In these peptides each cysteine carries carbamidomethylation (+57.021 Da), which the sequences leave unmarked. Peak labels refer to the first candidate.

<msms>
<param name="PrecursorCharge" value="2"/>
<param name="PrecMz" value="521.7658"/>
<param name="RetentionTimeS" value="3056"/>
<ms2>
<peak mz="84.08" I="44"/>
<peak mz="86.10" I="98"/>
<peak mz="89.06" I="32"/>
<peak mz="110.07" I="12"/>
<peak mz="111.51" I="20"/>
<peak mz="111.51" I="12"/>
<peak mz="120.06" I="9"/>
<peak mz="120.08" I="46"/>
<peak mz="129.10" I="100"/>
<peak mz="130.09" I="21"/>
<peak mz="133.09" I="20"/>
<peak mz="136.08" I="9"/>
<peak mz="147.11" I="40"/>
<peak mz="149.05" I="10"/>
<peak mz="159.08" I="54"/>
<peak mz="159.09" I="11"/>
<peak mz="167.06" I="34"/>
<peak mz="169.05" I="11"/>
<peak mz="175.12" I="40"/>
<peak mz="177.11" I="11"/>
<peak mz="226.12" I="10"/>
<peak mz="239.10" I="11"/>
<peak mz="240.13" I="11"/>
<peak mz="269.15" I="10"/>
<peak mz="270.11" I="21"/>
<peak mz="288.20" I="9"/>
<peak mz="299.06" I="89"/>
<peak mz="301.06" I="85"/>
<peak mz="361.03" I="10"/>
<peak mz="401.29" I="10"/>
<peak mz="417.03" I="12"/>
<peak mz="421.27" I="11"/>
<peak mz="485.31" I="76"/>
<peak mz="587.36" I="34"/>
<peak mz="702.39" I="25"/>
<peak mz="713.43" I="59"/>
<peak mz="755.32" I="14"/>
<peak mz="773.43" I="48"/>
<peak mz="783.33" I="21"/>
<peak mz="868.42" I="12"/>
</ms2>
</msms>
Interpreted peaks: 175.12 = y1 +R, 288.20 = y2 +L, 401.29 = y3 +L, 587.36 = y4 +W, 702.39 = y5 +D, 773.43 = y6 +A, 270.11 = b2 +(+26)-DQ, 868.42 = b7, 86.10 = L/I immonium, 159.09 = W immonium
Proposed sequence: (+26)-DQADWLLR
How sure: highly likely, 85%
Observed mass: 1041.517 Da

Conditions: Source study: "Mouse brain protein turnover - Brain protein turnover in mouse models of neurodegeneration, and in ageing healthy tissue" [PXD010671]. Origin (species): Mus musculus. Sample conditions: medium: heavy lysine (13C6-lysine) diet. Proteins were subjected to digestion with trypsin. Instrument and fragmentation method: Q Exactive, HCD.